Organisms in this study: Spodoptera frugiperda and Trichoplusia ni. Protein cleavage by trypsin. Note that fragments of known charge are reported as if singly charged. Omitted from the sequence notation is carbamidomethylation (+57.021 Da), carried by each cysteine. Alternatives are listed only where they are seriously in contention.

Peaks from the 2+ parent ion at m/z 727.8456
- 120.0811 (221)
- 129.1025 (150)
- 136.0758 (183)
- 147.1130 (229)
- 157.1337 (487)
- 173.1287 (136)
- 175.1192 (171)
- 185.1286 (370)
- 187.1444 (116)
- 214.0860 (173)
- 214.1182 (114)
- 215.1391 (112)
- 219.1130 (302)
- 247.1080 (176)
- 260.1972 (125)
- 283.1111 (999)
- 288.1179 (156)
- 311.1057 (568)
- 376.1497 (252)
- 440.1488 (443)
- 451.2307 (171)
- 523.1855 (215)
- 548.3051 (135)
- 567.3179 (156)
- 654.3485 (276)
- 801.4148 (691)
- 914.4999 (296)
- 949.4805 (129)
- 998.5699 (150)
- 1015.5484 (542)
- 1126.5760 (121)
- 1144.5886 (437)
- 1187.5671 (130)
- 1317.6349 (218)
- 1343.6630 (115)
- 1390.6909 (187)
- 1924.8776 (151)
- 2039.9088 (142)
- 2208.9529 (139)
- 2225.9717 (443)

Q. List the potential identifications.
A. M[+15.9949]YETIFSGSYLK - 99%

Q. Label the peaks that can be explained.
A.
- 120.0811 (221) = imm F
- 129.1025 (150) = y1-H2O
- 136.0758 (183) = imm Y
- 147.1130 (229) = y1
- 157.1337 (487) = unassigned
- 173.1287 (136) = unassigned
- 175.1192 (171) = unassigned
- 185.1286 (370) = unassigned
- 187.1444 (116) = internal TI-CO
- 214.0860 (173) = unassigned
- 214.1182 (114) = unassigned
- 215.1391 (112) = internal TI
- 219.1130 (302) = unassigned
- 247.1080 (176) = b2-CH4SO
- 260.1972 (125) = y2
- 283.1111 (999) = a2
- 288.1179 (156) = unassigned
- 311.1057 (568) = b2
- 376.1497 (252) = b3-CH4SO
- 440.1488 (443) = b3
- 451.2307 (171) = unassigned
- 523.1855 (215) = b4-H2O
- 548.3051 (135) = unassigned
- 567.3179 (156) = y5
- 654.3485 (276) = y6
- 801.4148 (691) = y7
- 914.4999 (296) = y8
- 949.4805 (129) = unassigned
- 998.5699 (150) = unassigned
- 1015.5484 (542) = y9
- 1126.5760 (121) = y10-H2O
- 1144.5886 (437) = y10
- 1187.5671 (130) = unassigned
- 1317.6349 (218) = unassigned
- 1343.6630 (115) = unassigned
- 1390.6909 (187) = unassigned
- 1924.8776 (151) = unassigned
- 2039.9088 (142) = unassigned
- 2208.9529 (139) = unassigned
- 2225.9717 (443) = unassigned